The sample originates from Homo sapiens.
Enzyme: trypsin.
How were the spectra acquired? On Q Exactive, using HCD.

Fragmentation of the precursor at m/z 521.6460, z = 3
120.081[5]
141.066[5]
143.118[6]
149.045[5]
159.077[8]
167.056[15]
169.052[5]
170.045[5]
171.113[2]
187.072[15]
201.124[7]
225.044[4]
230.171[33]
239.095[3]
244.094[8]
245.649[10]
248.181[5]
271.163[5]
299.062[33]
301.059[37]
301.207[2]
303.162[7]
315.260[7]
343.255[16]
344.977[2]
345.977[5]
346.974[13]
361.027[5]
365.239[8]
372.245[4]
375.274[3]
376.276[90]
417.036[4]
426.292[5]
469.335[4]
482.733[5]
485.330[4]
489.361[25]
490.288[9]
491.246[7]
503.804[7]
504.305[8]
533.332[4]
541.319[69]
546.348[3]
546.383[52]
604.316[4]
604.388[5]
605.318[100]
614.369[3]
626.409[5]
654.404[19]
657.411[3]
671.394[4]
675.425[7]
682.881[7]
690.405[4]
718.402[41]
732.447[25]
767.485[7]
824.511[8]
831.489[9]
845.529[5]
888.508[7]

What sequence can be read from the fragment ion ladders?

The 3+ precursor ion, m/z 521.6460, has neutral mass 1561.916 Da.

The y series is read from the C-terminus and starts from water plus a proton (19.018):
y1 376.276: +357.258 = K(+229.16)
y2 489.361: +113.085 = L/I
y3 546.383: +57.022 = G
y4 675.425: +129.042 = E
y5 732.447: +57.022 = G
y6 845.529: +113.082 = L/I
Intact peptide (MH+) less the final y ion: 717.39 = a gap, not read here

Take a proton (1.007) as the start and read the b series from the N-terminus:
b1 343.255: +342.248 = L/I with the terminal +229.16
b2 490.288: +147.033 = M(+15.99)
b3 605.318: +115.030 = D
b4 718.402: +113.084 = L/I
b5 831.489: +113.087 = L/I
b6 888.508: +57.019 = G

The spectrum is assigned to (tmt)-LM(ox)DLLGEGLK(tmt), calculated mass 1561.916 Da. The steps do not tell L from I, so the letters chosen there are not shown by the ladders.

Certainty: 0.99
Explained peaks: 143.118 is internal-LG-CO; 159.077 is internal-GE-CO; 171.113 is internal-LG; 187.072 is internal-GE; 230.171 is tag ion; 244.094 is internal-GEG; 315.260 is a1; 343.255 is b1; 376.276 is y1; 426.292 is b2-CH4SO; 489.361 is y2; 490.288 is b2; 541.319 is b3-CH4SO; 546.383 is y3; 605.318 is b3; 654.404 is b4-CH4SO; 657.411 is y4-H2O; 675.425 is y4; 690.405 is a4; 718.402 is b4; 732.447 is y5; 767.485 is b5-CH4SO; 824.511 is b6-CH4SO; 831.489 is b5; 845.529 is y6; 888.508 is b6